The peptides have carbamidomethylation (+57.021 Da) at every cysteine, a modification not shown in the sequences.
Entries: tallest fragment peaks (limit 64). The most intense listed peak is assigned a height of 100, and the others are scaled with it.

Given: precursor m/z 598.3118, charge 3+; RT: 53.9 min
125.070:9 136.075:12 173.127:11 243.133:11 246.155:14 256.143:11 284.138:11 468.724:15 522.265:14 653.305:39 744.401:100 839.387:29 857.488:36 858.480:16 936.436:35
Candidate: VRPLYDIPWMFEAR (confidence 90%)
Precursor mass error: +0.3 ppm
Intensity explained: 87%
Cleavages seen: 6 of 13
Organism: Nezara viridula
Stretches of unproven order: V1-D6, F11-E12, A13-R14
Fragment assignments:
- 246.155: y2
- 522.265: y4
- 653.305: y5
- 839.387: y6
- 936.436: y7
- 468.724: y7(2+)
- 744.401: b6
- 857.488: b7
- 256.143: internal PW-CO
- 284.138: internal PW
- 136.075: imm Y

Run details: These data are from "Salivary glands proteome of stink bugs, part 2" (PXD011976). The sample comes from Nezara viridula. Experimental condition: material: salivary glands; sex and stage: mature female; extract: soluble protein extract, trypsin digest. The proteins had been digested by trypsin. Instrument for these spectra: Q Exactive Plus.